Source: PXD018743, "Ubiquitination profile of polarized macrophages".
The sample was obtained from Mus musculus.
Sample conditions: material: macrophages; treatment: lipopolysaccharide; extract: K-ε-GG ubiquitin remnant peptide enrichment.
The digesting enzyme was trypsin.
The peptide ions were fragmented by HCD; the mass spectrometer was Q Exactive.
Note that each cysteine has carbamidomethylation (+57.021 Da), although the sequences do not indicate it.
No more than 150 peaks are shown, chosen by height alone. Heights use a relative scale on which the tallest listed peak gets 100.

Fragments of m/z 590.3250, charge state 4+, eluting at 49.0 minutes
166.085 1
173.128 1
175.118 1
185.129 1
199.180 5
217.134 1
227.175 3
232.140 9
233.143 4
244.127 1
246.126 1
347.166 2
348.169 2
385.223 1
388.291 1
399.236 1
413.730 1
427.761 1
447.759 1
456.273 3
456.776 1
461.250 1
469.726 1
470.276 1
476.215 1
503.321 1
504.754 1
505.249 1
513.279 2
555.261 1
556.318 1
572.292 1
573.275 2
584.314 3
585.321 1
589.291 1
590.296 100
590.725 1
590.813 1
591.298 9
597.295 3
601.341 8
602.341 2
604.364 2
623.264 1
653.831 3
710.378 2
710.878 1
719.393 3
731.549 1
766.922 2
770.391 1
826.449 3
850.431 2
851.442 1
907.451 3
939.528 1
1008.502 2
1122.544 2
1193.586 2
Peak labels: 199.180 is int IL-CO; 584.314 is b5; 907.451 is y8; 719.393 is y6; 597.295 is y11++; 227.175 is int IL; 826.449 is b6; 653.831 is y12++; 1193.586 is y11; 710.378 is y13++; 513.279 is b4; 850.431 is y7; 1122.544 is y10; 766.922 is y14++; 1008.502 is y9; 604.364 is y5; 504.754 is y9++; 710.878 is y13++ isotope; 413.730 is b6++; 556.318 is a5; 939.528 is b7; 503.321 is y4; 399.236 is b3; 585.321 is b5 isotope; 388.291 is y3; 244.127 is int DK; 470.276 is b7++; 185.129 is int IA
Top hit: RIENAK[GG]ILIANTGMDTDKIK
Confidence: 0.99
Could also be: none
Chemical formula: C100H176N30O33S; Share of listed intensity explained: 23%; Bonds covered: 15 of 19; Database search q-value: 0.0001; From protein: T-complex protein 1 subunit beta (Cct2, P80314); Location: 231-250; Order not shown by the fragments: R1-E3, K18-K20